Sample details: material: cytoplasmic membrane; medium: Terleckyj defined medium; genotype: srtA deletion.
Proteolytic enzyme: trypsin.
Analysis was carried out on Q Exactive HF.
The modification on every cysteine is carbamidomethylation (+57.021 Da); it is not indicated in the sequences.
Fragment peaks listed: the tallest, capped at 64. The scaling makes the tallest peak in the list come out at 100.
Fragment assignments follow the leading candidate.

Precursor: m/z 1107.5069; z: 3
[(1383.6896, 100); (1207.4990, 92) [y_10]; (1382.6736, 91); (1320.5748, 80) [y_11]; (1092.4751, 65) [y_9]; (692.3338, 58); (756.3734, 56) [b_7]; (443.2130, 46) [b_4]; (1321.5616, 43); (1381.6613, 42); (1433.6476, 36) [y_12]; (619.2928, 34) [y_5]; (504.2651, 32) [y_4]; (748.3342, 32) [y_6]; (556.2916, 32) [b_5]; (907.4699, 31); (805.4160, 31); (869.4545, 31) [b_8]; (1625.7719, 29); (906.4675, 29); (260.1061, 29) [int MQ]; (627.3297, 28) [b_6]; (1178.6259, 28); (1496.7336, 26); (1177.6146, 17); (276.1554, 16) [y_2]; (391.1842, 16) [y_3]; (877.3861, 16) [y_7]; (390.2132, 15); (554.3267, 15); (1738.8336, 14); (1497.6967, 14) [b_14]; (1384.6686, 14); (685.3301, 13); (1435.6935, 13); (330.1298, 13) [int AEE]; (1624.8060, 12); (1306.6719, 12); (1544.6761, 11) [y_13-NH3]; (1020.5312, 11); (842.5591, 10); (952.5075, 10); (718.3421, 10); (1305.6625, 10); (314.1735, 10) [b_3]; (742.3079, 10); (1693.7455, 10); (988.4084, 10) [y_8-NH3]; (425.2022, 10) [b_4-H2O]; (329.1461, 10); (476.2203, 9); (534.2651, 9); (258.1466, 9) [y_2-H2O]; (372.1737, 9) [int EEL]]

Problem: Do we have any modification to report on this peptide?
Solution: No modifications to list.

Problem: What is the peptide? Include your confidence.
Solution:
1. LAEELAELEQNEAGMMQLLDSQEEDLDEK (0.99)
Another precursor seems to contribute: VLVNQPDSVGGIGDVYTDALQASLTLGTGSWGK, charge 3, m/z 1106.90; its peaks: y_3 390.2132, y_5 534.2651, b_5 554.3267, y_7 692.3338, y_8 805.4160, y_9 906.4675, b_9 952.5075, y_12 1177.6146